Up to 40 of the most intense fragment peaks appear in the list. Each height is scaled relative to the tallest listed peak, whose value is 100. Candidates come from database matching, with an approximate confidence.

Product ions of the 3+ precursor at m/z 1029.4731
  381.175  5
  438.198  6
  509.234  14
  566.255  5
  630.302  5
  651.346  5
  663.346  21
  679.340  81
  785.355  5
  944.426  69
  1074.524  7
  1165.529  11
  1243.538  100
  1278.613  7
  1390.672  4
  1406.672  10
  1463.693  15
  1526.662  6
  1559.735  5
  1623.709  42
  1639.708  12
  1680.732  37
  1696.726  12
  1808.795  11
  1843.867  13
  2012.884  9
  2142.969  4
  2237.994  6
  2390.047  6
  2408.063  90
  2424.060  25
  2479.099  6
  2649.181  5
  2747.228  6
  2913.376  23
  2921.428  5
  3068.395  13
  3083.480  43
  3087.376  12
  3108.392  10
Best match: GLP(ox)GPP(ox)GAP(ox)GPQGFQGPPGEP(ox)GEP(ox)GGSGPM(ox)GPR
Est. probability: 0.35
Measured neutral mass: 3085.397 Da
Annotated peaks:
  381.175  5 internal P(ox)GPP(ox)
  438.198  6 internal P(ox)GPP(ox)G
  509.234  14 internal P(ox)GPP(ox)GA
  566.255  5 ?
  630.302  5 y6
  651.346  5 a8
  663.346  21 ?
  679.340  81 b8
  785.355  5 ?
  944.426  69 y10
  1074.524  7 b12
  1165.529  11 ?
  1243.538  100 y13
  1278.613  7 b14
  1390.672  4 ?
  1406.672  10 b15
  1463.693  15 b16
  1526.662  6 y16
  1559.735  5 ?
  1623.709  42 y17
  1639.708  12 ?
  1680.732  37 y18
  1696.726  12 ?
  1808.795  11 y19
  1843.867  13 b20
  2012.884  9 y21
  2142.969  4 b23
  2237.994  6 y23
  2390.047  6 y25-H2O
  2408.063  90 y25
  2424.060  25 ?
  2479.099  6 y26
  2649.181  5 y28
  2747.228  6 ?
  2913.376  23 ?
  2921.428  5 ?
  3068.395  13 ?
  3083.480  43 ?
  3087.376  12 ?
  3108.392  10 ?

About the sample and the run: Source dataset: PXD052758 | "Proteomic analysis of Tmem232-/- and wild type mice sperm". The sample was prepared from Mus musculus. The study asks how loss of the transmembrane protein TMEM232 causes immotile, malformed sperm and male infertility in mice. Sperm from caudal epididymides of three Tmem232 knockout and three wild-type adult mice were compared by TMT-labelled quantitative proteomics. Recorded for this sample: material: sperm from caudal epididymis; time: 8 weeks old; multiplexed genotypes: Tmem232 knockout and wild type. The digest was prepared with trypsin. What were the spectra measured on? timsTOF Pro. Processing: isotope clusters collapsed and converted to charge 1; other peaks left as measured.